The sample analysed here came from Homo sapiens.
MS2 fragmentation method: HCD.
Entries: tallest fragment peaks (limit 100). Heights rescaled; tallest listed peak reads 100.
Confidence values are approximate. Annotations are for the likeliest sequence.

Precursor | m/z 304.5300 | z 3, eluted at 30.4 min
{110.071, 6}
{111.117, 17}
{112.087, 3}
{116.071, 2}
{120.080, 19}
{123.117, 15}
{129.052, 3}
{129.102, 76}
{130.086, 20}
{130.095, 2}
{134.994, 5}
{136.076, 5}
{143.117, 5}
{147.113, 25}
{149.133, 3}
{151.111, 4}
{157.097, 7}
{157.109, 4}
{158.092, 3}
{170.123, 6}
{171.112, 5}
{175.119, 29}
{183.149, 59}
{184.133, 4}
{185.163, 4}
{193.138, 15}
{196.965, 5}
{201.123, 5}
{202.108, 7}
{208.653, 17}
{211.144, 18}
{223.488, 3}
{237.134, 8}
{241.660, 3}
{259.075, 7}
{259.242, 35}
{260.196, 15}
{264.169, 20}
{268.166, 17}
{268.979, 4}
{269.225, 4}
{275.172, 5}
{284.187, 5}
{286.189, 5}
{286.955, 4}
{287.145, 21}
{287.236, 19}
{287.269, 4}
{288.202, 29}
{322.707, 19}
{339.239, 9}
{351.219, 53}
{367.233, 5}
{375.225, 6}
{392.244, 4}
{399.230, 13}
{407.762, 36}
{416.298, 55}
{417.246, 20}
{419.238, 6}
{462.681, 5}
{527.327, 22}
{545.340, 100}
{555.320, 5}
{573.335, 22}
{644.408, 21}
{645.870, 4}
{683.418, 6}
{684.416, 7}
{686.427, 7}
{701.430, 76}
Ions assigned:
y1	147.113
y3	416.298
y3++	208.653
y4	545.340
y5	644.408
y5++	322.707
y6	701.430
y6++	351.219
y7++	407.762
b2	211.144
b3	268.166
b4	367.233
y1-H2O	129.102
y1-NH3	130.086
y2-NH3	286.189
y4-H2O	527.327
y4-H2O++	264.169
y6-H2O	683.418
a2	183.149
a4	339.239
int. LG-CO	143.117
int. GV	157.097
int. LG	171.112
immonium R-NH3	112.087
Top candidate: PLGVELRK, strong, 90%
Molecular formula: C41H74N12O11
Precursor error: +8.9 ppm
Bond coverage: 6 of 7
From protein: DNA polymerase subunit gamma-2 (POLG2, Q9UHN1)
Position in protein: 101-108
Organism: Homo sapiens